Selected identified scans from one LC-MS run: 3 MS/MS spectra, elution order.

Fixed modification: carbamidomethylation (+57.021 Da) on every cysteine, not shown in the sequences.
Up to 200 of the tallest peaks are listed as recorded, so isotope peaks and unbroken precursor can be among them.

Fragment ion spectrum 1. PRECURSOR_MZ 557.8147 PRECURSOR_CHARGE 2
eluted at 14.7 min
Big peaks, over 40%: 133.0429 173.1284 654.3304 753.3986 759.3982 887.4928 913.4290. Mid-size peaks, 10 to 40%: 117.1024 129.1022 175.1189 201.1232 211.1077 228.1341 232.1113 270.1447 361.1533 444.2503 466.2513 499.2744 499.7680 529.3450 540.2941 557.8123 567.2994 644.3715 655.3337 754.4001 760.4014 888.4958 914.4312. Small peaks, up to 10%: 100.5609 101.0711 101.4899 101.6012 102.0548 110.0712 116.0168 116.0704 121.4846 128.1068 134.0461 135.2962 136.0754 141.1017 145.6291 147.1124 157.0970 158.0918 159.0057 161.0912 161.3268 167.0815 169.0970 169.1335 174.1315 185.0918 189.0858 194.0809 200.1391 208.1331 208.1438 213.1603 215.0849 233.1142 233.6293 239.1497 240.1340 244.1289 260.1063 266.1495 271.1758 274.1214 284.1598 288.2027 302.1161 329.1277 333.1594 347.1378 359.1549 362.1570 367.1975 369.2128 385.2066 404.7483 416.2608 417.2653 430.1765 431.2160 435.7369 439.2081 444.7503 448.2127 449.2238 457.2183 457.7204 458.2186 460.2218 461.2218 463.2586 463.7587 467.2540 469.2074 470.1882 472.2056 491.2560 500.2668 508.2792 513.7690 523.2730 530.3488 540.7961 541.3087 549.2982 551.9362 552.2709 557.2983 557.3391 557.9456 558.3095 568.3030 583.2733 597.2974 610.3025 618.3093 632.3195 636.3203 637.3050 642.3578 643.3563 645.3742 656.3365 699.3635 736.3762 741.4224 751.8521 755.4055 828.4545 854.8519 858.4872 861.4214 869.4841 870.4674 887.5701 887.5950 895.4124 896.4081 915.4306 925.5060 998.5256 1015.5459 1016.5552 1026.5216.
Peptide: VQKDDIQIR (0.99)
Theoretical neutral mass: 1113.6142 Da | Cleavages seen: 8 of 8
Assignments: 175.1189 [y1], 288.2027 [y2], 416.2608 [y3], 529.3450 [y4], 644.3715 [y5], 759.3982 [y6], 887.4928 [y7], 444.2503 [y7²⁺], 1015.5459 [y8], 508.2792 [y8²⁺], 228.1341 [b2], 699.3635 [b6], 158.0918 [y1-NH3], 271.1758 [y2-NH3], 869.4841 [y7-H2O], 870.4674 [y7-NH3], 435.7369 [y7-NH3²⁺], 998.5256 [y8-NH3], 499.2744 [y8-H2O²⁺], 499.7680 [y8-NH3²⁺], 211.1077 [b2-NH3], 200.1391 [a2], 549.2982 [p-NH3²⁺], 557.8123 [p²⁺], 359.1549 [int(KDD)], 472.2056 [int(DDIQ)], 101.0711 [Imm-Q], 417.2653 [y3 M+1], 444.7503 [y7²⁺ M+1], 500.2668 [y8-NH3²⁺ M+1], 530.3488 [y4 M+1], 558.3095 [p²⁺ M+1], 645.3742 [y5 M+1], 760.4014 [y6 M+1], 888.4958 [y7 M+1], 1016.5552 [y8 M+1]
Apparently also in the isolation window: SLCVSTPGHR (2+), giving 201.1232 [b2], 361.1533 [b3], 460.2218 [b4], 466.2513 [y4], 567.2994 [y5], 654.3304 [y6], 753.3986 [y7], 913.4290 [y8]

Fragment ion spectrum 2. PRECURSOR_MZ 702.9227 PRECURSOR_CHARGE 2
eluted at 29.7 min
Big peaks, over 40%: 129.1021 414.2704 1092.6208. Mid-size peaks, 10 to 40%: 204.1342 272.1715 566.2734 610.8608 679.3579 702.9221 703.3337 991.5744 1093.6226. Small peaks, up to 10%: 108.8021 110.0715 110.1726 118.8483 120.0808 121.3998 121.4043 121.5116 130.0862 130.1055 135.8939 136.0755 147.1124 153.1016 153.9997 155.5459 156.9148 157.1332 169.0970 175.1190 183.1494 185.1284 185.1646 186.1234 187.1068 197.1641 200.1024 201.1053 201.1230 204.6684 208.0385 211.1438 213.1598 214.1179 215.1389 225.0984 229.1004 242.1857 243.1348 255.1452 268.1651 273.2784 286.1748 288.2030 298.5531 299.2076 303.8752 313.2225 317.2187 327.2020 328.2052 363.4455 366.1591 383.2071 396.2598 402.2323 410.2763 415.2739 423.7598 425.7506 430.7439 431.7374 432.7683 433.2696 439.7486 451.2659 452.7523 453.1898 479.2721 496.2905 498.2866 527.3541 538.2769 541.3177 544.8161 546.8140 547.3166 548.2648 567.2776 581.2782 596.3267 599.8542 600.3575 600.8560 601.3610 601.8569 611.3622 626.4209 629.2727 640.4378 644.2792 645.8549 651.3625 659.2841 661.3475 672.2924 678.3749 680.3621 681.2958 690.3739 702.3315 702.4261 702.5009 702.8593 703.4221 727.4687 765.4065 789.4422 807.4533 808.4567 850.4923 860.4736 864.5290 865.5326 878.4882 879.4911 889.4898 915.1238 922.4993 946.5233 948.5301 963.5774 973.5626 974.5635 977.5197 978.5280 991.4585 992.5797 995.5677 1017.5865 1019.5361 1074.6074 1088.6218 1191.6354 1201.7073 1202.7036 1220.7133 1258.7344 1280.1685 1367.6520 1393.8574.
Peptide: ALKPMHSLIPLGK (0.99)
Theoretical neutral mass: 1403.8323 Da | Cleavages seen: 11 of 12
Assignments: 147.1124 [y1], 204.1342 [y2], 317.2187 [y3], 414.2704 [y4], 527.3541 [y5], 640.4378 [y6], 727.4687 [y7], 864.5290 [y8], 432.7683 [y8²⁺], 995.5677 [y9], 498.2866 [y9²⁺], 1092.6208 [y10], 546.8140 [y10²⁺], 1220.7133 [y11], 610.8608 [y11²⁺], 185.1284 [b2], 313.2225 [b3], 410.2763 [b4], 541.3177 [b5], 678.3749 [b6], 765.4065 [b7], 383.2071 [b7²⁺], 878.4882 [b8], 439.7486 [b8²⁺], 991.5744 [b9], 496.2905 [b9²⁺], 1088.6218 [b10], 544.8161 [b10²⁺], 1201.7073 [b11], 1258.7344 [b12], 129.1021 [y1-H2O], 130.0862 [y1-NH3], 186.1234 [y2-H2O], 187.1068 [y2-NH3], 299.2076 [y3-H2O], 396.2598 [y4-H2O], 423.7598 [y8-H2O²⁺], 1074.6074 [y10-H2O], 661.3475 [b6-NH3], 860.4736 [b8-H2O], 430.7439 [b8-H2O²⁺], 973.5626 [b9-H2O], 157.1332 [a2], 850.4923 [a8], 963.5774 [a9], 702.9221 [p²⁺], 183.1494 [int(IP-CO)], 201.1053 [int(PM-CO)], 201.1230 [int(SL)], 211.1438 [int(IP)], 225.0984 [int(HS)], 229.1004 [int(PM)], 242.1857 [int(LK)], 268.1651 [int(PLG)], 366.1591 [int(PMH)], 451.2659 [int(HSLI)], 453.1898 [int(PMHS)], 566.2734 [int(PMHSL)], 679.3579 [int(PMHSLI)], 110.0715 [Imm-H], 130.1055 [y1-H2O M+1], 415.2739 [y4 M+1], 433.2696 [y8²⁺ M+1], 547.3166 [y10²⁺ M+1], 567.2776 [int(PMHSL) M+1], 611.3622 [y11²⁺ M+1], 680.3621 [int(PMHSLI) M+1], 703.4221 [p²⁺ M+1], 865.5326 [y8 M+1], 879.4911 [b8 M+1], 974.5635 [b9-H2O M+1], 992.5797 [b9 M+1], 1093.6226 [y10 M+1], 1202.7036 [b11 M+1]

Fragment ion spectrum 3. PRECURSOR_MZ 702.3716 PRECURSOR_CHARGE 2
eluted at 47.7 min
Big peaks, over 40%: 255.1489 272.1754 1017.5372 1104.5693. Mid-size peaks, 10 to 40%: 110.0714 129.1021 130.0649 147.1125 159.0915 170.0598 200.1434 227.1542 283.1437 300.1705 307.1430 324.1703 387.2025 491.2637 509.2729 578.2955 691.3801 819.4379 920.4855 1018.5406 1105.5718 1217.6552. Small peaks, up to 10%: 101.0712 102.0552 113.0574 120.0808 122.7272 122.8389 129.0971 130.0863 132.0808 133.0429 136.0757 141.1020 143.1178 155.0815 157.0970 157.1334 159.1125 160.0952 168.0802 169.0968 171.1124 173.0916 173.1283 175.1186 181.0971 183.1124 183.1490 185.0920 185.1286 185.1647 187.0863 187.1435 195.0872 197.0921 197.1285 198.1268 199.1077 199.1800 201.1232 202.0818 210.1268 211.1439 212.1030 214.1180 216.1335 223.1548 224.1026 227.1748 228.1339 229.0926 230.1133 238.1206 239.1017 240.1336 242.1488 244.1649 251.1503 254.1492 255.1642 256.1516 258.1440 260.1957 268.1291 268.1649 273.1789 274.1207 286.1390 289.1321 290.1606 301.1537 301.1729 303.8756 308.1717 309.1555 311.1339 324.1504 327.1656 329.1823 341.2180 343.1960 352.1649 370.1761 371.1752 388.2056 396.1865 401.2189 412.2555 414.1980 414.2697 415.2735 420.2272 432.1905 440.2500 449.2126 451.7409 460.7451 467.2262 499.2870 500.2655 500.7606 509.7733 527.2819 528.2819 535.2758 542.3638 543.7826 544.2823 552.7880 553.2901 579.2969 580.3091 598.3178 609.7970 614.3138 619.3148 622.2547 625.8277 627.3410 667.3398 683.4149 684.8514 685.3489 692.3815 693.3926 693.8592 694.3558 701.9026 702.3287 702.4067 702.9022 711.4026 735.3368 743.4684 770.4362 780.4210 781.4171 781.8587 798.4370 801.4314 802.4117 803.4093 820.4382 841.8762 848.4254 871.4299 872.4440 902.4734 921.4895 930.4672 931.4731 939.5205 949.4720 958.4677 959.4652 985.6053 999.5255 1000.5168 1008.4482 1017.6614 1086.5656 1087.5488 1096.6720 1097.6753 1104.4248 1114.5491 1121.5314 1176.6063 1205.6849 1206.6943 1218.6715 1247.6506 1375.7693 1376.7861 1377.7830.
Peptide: WLSPTQLSALCK (0.99)
Theoretical neutral mass: 1402.7279 Da | Cleavages seen: 11 of 11
Assignments: 147.1125 [y1], 307.1430 [y2], 420.2272 [y3], 491.2637 [y4], 578.2955 [y5], 691.3801 [y6], 819.4379 [y7], 920.4855 [y8], 460.7451 [y8²⁺], 1017.5372 [y9], 509.2729 [y9²⁺], 1104.5693 [y10], 552.7880 [y10²⁺], 1217.6552 [y11], 300.1705 [b2], 387.2025 [b3], 129.1021 [y1-H2O], 130.0863 [y1-NH3], 289.1321 [y2-H2O], 801.4314 [y7-H2O], 802.4117 [y7-NH3], 401.2189 [y7-H2O²⁺], 902.4734 [y8-H2O], 451.7409 [y8-H2O²⁺], 999.5255 [y9-H2O], 1000.5168 [y9-NH3], 500.2655 [y9-H2O²⁺], 500.7606 [y9-NH3²⁺], 1086.5656 [y10-H2O], 1087.5488 [y10-NH3], 543.7826 [y10-H2O²⁺], 272.1754 [a2], 693.8592 [p-NH3²⁺], 157.0970 [int(SP-CO)], 157.1334 [int(AL-CO)], 171.1124 [int(PT-CO)], 173.1283 [int(LS-CO)], 181.0971 [int(PT-H2O)], 183.1124 [int(LS-H2O)], 185.0920 [int(SP)], 185.1286 [int(AL)], 199.1077 [int(PT)], 201.1232 [int(LS)], 212.1030 [int(TQ-H2O)], 230.1133 [int(TQ)], 242.1488 [int(QL)], 268.1291 [int(SPT-H2O)], 274.1207 [int(LC)], 286.1390 [int(SPT)], 309.1555 [int(PTQ-H2O)], 327.1656 [int(PTQ)], 329.1823 [int(QLS)], 343.1960 [int(TQL)], 414.1980 [int(SPTQ)], 432.1905 [int(SALC)], 440.2500 [int(PTQL)], 527.2819 [int(PTQLS)], 598.3178 [int(PTQLSA)], 101.0712 [Imm-Q], 133.0429 [Imm-C(cam)], 159.0915 [Imm-W], 160.0952 [Imm-W M+1], 273.1789 [a2 M+1], 301.1729 [b2 M+1], 388.2056 [b3 M+1], 509.7733 [y9²⁺ M+1], 528.2819 [int(PTQLS) M+1], 544.2823 [y10-H2O²⁺ M+1], 553.2901 [y10²⁺ M+1], 579.2969 [y5 M+1], 692.3815 [y6 M+1], 803.4093 [y7-NH3 M+1], 820.4382 [y7 M+1], 921.4895 [y8 M+1], 1018.5406 [y9 M+1], 1105.5718 [y10 M+1]

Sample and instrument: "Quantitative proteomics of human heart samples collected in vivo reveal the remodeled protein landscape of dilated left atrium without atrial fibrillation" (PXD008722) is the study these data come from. The sample was sourced from Homo sapiens. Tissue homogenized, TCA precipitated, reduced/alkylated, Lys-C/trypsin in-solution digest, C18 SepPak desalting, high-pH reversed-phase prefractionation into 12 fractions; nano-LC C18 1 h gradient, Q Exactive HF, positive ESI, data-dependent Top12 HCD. Experimental condition: material: right atrium biopsy; clinical group: mitral valve regurgitation; fraction: 6. The peptides come from proteins digested with trypsin. For these spectra the fragmentation method was HCD.